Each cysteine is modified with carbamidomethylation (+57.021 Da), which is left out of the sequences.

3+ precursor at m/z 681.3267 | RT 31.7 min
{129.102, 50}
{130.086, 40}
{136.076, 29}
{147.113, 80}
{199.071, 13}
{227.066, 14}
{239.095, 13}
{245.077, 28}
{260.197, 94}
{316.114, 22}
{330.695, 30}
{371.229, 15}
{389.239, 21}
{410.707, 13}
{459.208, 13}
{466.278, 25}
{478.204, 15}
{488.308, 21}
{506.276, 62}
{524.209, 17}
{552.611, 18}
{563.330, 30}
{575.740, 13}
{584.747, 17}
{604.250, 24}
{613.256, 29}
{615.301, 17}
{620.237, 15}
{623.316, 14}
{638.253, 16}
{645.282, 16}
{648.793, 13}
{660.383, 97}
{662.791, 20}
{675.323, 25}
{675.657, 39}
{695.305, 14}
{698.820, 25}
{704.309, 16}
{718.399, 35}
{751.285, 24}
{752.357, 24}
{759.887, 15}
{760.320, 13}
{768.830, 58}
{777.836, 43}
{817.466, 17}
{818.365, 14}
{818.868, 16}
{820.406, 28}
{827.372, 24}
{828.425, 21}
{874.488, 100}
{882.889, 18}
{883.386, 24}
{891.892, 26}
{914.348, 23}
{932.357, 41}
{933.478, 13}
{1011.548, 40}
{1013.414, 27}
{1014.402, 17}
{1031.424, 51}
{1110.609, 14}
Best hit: EDAAHNMYVHGVTEVEIK [99%]
Modifications: none | Elemental formula: C88H136N24O30S | Theoretical neutral mass: 2040.9575 Da | Precursor mass error: +0.4 ppm | Intensity explained: 75% | Bonds covered: 13 of 17 | Measured neutral mass: 2040.958 Da
Annotation: {"y1": 147.113, "y2": 260.197, "y3": 389.239, "y4": 488.308, "y6": 718.399, "y7": 817.466, "y8": 874.488, "y9": 1011.548, "y9^2": 506.276, "y10": 1110.609, "y13^2": 759.887, "b2": 245.077, "b3": 316.114, "b5": 524.209, "b6": 638.253, "b8": 932.357, "b9": 1031.424, "b10^2": 584.747, "b11^2": 613.256, "b12^2": 662.791, "b14^2": 777.836, "b15^2": 827.372, "b16^2": 891.892, "y1-H2O": 129.102, "y1-NH3": 130.086, "y3-H2O": 371.229, "b2-H2O": 227.066, "b6-H2O": 620.237, "b7-H2O": 751.285, "b8-H2O": 914.348, "b9-H2O": 1013.414, "b9-NH3": 1014.402, "b10-H2O^2": 575.740, "b11-H2O^2": 604.250, "b13-H2O^2": 704.309, "b14-H2O^2": 768.830, "b15-H2O^2": 818.365, "b16-H2O^2": 882.889, "b16-NH3^2": 883.386, "prec-H2O^3": 675.323, "prec-NH3^3": 675.657, "int(TEVE)": 459.208, "imm. Y": 136.076, "b15-H2O^2 M+1": 818.868}
Likely also present: AQHAAAQAALGGTSFPPPPPR, 3+, precursor 681.36. Ions: y4 466.278, y5 563.330, y6 660.383, b9 820.406

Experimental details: Enzyme used for proteolysis: trypsin. Mass spectrometer used: Orbitrap Fusion.